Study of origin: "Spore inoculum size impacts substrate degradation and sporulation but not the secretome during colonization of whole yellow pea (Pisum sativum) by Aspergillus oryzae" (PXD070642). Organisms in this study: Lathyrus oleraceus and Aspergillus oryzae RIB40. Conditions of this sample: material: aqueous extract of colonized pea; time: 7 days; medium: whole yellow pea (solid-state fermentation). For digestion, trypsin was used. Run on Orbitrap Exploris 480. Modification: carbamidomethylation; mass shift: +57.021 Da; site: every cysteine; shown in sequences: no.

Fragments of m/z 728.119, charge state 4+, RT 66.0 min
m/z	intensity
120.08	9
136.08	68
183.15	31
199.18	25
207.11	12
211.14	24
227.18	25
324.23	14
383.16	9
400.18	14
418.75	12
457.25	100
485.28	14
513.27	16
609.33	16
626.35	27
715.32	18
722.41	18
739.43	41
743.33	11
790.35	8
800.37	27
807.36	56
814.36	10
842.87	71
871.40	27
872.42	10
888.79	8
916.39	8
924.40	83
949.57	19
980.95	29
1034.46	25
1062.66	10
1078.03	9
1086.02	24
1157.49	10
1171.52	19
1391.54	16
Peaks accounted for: y4+ = 457.25, y17++ = 924.40, y16++ = 842.87, imm. Y = 136.08, y15++ = 807.36, b7+ = 739.43, int IP-CO = 183.15, y18++ = 980.95, y8+ = 800.37, b6+ = 626.35, y9+ = 871.40, a2+ = 199.18, y10+ = 1034.46, b2+ = 227.18, y20++ = 1086.02, int IP = 211.14, b9+ = 949.57, y11+ = 1171.52, b7-NH3+ = 722.41, b6-NH3+ = 609.33, int IPI = 324.23, int LNDG = 400.18, b10+ = 1062.66
Best hit: IILNDGIPIIYAGQEQHYAGGNDPANR
Estimated confidence: 0.99
Molecular formula: C128H197N37O41 | Calculated mass: 2908.4468 Da | Bond coverage: 12 of 26 | Observed mass: 2908.447 Da